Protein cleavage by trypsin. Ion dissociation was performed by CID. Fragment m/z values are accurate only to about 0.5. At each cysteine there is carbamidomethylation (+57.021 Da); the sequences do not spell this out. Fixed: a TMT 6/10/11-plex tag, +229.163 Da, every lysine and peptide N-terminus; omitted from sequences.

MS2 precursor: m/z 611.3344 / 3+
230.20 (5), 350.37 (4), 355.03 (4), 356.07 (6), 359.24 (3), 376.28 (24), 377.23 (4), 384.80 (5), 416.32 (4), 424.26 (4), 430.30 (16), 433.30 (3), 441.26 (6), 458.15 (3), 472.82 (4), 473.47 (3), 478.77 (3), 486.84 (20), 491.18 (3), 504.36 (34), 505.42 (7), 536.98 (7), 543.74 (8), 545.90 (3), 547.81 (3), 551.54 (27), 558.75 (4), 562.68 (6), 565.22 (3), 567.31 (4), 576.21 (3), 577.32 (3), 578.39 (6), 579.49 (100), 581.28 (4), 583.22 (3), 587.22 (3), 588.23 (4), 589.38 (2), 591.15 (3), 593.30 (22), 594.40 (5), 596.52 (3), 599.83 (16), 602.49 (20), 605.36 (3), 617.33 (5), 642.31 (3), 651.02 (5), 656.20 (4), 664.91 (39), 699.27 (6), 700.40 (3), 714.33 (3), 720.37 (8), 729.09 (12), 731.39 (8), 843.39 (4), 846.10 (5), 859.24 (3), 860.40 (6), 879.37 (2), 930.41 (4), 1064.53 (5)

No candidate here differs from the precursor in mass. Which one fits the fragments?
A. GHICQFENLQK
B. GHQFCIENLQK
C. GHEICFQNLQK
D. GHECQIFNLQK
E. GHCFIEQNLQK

Choose B, GHQFCIENLQK.

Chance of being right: 99%
Labelled peaks: y1 at 376.28 | y1+i at 377.23 | b2 at 424.26 | b5(2+) at 430.30 | b6(2+) at 486.84 | y2 at 504.36 | y2+i at 505.42 | b7(2+) at 551.54 | y7(2+) at 567.31 | y3 at 617.33 | b9(2+) at 664.91 | b4 at 699.27 | b4+i at 700.40 | y4-NH3 at 714.33 | b10(2+) at 729.09 | y4 at 731.39 | y5 at 860.40